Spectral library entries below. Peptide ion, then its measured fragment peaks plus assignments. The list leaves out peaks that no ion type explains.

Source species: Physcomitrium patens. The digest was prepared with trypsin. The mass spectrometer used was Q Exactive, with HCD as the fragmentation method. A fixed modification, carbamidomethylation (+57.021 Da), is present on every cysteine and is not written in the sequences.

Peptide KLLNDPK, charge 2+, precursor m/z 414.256
101.1077 7 a1
129.1024 93 y1-H2O
130.0864 14 y1-NH3
147.1127 20 y1
226.1554 13 b4-H2O++
244.1654 100 y2
567.3126 16 b5-NH3
584.3381 28 b5
586.3176 8 y5
Reliability: 0.95

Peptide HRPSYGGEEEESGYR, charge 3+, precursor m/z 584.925
102.0555 54 imm(E)
110.0718 45 imm(H)
136.0761 60 imm(Y)
175.1183 59 y1
277.1404 53 b2-NH3
294.1678 92 b2
378.1832 49 b7++
395.2058 53 y3
442.7044 78 b8++
482.2336 100 y4
507.2244 40 b9++
571.7487 52 b10++
578.9211 52 precursor-H2O+++
611.2769 76 y5
740.3217 80 y6
869.3560 82 y7
884.4014 53 b8
885.4034 55 b8 M+1
Reliability: 0.99

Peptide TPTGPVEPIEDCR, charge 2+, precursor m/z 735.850
171.1130 35 a2
199.1074 37 b2
335.1489 60 y2
355.1983 21 int. TGPV
357.1762 30 b4
685.3144 26 y12++
789.3558 100 y6
918.3933 36 y7
1114.5043 35 y9
1171.5298 36 y10
1272.5718 41 y11
Reliability: 0.99